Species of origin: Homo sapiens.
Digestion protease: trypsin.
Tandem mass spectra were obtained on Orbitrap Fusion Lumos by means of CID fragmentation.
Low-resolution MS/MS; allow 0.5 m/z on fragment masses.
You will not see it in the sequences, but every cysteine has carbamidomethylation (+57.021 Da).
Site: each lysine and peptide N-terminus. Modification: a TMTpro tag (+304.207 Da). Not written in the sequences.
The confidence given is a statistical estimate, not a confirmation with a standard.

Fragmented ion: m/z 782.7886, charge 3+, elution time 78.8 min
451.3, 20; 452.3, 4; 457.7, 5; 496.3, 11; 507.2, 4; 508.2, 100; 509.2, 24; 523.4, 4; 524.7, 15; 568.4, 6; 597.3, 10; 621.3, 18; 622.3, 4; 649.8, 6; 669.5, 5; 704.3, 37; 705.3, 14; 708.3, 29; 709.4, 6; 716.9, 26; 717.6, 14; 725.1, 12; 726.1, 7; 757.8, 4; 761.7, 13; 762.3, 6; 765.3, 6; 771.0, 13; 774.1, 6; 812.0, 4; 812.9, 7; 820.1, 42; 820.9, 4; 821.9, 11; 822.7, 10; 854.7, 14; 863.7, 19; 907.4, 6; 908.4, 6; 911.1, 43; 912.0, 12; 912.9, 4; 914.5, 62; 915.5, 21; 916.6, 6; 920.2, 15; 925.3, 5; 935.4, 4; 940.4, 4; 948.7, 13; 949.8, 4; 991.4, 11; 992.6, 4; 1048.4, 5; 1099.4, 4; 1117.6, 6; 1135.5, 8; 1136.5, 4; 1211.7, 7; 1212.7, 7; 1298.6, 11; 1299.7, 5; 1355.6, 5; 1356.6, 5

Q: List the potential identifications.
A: AQSLPLPSLSGPDASLGK (prob. 99%)

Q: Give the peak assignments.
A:
451.3	y1
452.3	y1 M+1
496.3	y7++
508.2	y2
509.2	y2 M+1
524.7	y8++
568.4	y9++
597.3	b9-H2O++
621.3	y3
622.3	y3 M+1
649.8	b10++
704.3	b4
705.3	b4 M+1
708.3	y4
709.4	y4 M+1
716.9	y12++
812.9	y14-H2O++
820.1	b14++
821.9	y14++
863.7	b15++
911.1	b16-H2O++
914.5	b6
915.5	b6 M+1
920.2	b16++
948.7	b17++
991.4	y7
1048.4	y8
1135.5	y9
1136.5	y9 M+1
1211.7	b9
1212.7	b9 M+1
1298.6	b10
1299.7	b10 M+1
1355.6	b11
1356.6	b11 M+1

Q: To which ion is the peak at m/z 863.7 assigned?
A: The peak at m/z 863.7 comes from b15++, that is, the first 15 residues (AQSLPLPSLSGPDAS), charge 2+.